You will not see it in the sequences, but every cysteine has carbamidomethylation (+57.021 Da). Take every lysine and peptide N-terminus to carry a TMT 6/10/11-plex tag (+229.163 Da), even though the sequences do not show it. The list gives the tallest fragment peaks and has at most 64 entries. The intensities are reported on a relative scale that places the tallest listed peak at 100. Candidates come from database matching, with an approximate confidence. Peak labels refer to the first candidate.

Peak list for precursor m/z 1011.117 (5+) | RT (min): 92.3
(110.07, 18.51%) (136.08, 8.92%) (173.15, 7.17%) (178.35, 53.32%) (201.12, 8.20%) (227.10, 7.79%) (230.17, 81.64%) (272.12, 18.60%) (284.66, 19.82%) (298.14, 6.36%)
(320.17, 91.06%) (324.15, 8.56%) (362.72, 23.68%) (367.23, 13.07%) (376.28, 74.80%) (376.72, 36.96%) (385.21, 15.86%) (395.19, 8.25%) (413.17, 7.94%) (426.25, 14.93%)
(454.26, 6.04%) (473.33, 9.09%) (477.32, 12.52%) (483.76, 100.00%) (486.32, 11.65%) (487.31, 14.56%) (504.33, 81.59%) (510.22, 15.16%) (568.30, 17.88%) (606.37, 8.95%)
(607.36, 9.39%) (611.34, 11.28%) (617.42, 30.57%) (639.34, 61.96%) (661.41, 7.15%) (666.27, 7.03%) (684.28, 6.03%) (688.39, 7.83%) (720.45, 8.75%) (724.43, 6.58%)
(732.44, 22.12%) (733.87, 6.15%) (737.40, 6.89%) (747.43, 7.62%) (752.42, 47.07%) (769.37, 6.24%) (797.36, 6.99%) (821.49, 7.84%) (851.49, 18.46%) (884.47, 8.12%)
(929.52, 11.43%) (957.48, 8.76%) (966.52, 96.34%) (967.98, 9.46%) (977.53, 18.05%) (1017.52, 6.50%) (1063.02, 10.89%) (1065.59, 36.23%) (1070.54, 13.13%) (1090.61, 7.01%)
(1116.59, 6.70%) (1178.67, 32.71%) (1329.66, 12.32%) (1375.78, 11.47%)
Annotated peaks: [(376.28, "y1 +K"), (504.33, "y2 +Q"), (617.42, "y3 +I"), (732.44, "y4 +D"), (977.53, "y7 +GGM"), (1090.61, "y8 +I"), (1329.66, "y32+++"), (367.23, "b1 +H"), (454.26, "b2 +S"), (568.30, "b3 +N"), (284.66, "b3++"), (639.34, "b4 +A"), (320.17, "b4++"), (752.42, "b5 +L"), (376.72, "b5++"), (851.49, "b6 +V"), (426.25, "b6++"), (966.52, "b7 +D"), (483.76, "b7++"), (1065.59, "b8 +V"), (1178.67, "b9 +L"), (486.32, "y2-H2O"), (487.31, "y2-NH3"), (611.34, "a4"), (724.43, "a5"), (201.12, "internal SI"), (227.10, "internal PE"), (298.14, "internal PEA"), (324.15, "internal PPE"), (395.19, "internal PPEA"), (413.17, "internal PEAD"), (510.22, "internal PPEAD"), (110.07, "imm. H"), (136.08, "imm. Y"), (230.17, "cleaved tag")]
First choice: HSNALVDVLPPEADSSIM[Oxidation]M[Oxidation]LTSDQKPDVMYADIGGMDIQK (prob. 0.30) or HSNALVDVLPPEADSSIMM[Oxidation]LTSDQKPDVM[Oxidation]YADIGGMDIQK (prob. 0.30) or HSNALVDVLPPEADSSIM[Oxidation]MLTSDQKPDVM[Oxidation]YADIGGMDIQK (prob. 0.30)
The doubt is over which residue is modified.
Neutral mass: 5050.549 Da

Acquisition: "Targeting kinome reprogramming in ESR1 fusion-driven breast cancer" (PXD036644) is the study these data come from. The study covers Homo sapiens and Mus musculus. Conditions of this sample: material: patient-derived xenograft tumor; clinical group: ER-positive breast cancer; fraction: 04. The digestion used trypsin. The instrument in this experiment was LTQ Orbitrap; ions were fragmented by HCD.